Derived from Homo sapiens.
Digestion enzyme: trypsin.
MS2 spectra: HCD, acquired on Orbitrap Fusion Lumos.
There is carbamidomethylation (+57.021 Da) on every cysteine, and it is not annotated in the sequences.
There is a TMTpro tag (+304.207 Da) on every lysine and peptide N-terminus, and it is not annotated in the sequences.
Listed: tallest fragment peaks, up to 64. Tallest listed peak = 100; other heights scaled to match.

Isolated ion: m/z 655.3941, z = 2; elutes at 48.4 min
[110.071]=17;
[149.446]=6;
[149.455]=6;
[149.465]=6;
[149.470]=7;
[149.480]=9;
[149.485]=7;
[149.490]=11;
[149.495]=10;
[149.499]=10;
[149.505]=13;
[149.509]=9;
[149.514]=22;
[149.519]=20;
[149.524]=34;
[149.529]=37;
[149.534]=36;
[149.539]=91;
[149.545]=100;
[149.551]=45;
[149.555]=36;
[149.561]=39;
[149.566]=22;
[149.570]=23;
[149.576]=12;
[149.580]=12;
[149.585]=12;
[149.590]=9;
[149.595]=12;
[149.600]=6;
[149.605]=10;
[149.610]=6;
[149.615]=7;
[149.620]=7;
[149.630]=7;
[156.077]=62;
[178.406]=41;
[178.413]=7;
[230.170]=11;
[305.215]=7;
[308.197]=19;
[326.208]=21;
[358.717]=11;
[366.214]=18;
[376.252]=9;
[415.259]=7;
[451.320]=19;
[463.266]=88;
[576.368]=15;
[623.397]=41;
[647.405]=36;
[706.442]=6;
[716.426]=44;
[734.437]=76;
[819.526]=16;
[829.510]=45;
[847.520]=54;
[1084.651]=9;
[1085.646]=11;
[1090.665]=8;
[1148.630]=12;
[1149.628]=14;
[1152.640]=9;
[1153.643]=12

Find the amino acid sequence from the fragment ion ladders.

With a charge of 2+, the precursor at m/z 655.3941 amounts to 1308.774 Da as a neutral molecule.

y ladder as read from the C-terminus, with water plus a proton (19.018) as the base:
y1 156.077: +137.059 = H
y3 366.214: +210.137 = possibly L/I + P
y4 463.266: +97.052 = P
Between the last y ion and the whole peptide (MH+): 846.51 = an unread stretch

For the b series, read from the N-terminus and start from a proton (1.007):
b1 376.252: +375.245 = A with the terminal +304.21
b3 576.368: +200.116 = possibly L/I + S, or T + V
b4 647.405: +71.037 = A
b5 734.437: +87.032 = S
b6 847.520: +113.083 = L/I

Putting the steps together: A[gap 200.116]ASLP[gap 210.137]H. This is not a full sequence. Each L may be isoleucine.

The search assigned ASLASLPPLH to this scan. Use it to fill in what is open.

The gap of 200.116 is SL, calculated 200.116.
The gap of 210.137 is PL, calculated 210.137.
Peptide mass: 1308.773 Da (calculated).

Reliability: 99%
Fragment assignments: 463.266: y4+ | 734.437: b5+ | 156.077: y1+ | 847.520: b6+ | 829.510: b6-H2O+ | 716.426: b5-H2O+ | 647.405: b4+ | 308.197: LPP internal | 366.214: y3+ | 110.071: H immonium | 819.526: a6+ | 576.368: b3+ | 376.252: b1+ | 305.215: tag ion | 706.442: a5+